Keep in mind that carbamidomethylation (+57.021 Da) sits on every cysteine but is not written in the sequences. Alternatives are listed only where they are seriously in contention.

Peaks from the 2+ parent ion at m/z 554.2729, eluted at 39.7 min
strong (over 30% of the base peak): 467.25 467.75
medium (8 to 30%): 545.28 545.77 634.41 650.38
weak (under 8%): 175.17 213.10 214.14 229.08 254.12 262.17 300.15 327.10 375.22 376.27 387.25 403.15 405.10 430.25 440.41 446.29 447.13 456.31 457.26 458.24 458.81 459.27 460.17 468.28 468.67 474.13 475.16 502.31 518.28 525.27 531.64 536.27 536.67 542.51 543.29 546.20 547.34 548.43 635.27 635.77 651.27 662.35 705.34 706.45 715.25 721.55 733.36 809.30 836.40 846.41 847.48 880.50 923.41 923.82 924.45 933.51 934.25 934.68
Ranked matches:
#1 SSPMASTALSR (confident)
Modifications: none | Elemental formula: C44H78N14O17S | Explained intensity: 51% | Bond coverage: 8 of 10 | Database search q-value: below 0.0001 | Source protein: EamA domain-containing protein (AB1Y20_014532, A0AB34IEM2) | Species: Prymnesium parvum | Residues whose order the peaks leave open: S10-R11
Marked peaks: 262.17 = y2; 403.15 = b4; 446.29 = y4; 447.13 = y4 isotope; 467.25 = y9++; 474.13 = b5; 475.16 = b5 isotope; 543.29 = b6-H2O; 545.28 = precursor-H2O++; 547.34 = y5; 548.43 = y5 isotope; 634.41 = y6; 635.27 = y6 isotope; 733.36 = b8; 836.40 = y8; 846.41 = b9; 847.48 = b9 isotope

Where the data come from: Sample origin: Prymnesium parvum. Experimental condition: strain: 12B1; material: lyophilized cell pellet; extract: tryptic peptides (urea/SDS lysate). The proteins were cleaved with trypsin. Instrument = Orbitrap Fusion; fragmentation = CID. Fragment tolerance: 0.5 m/z.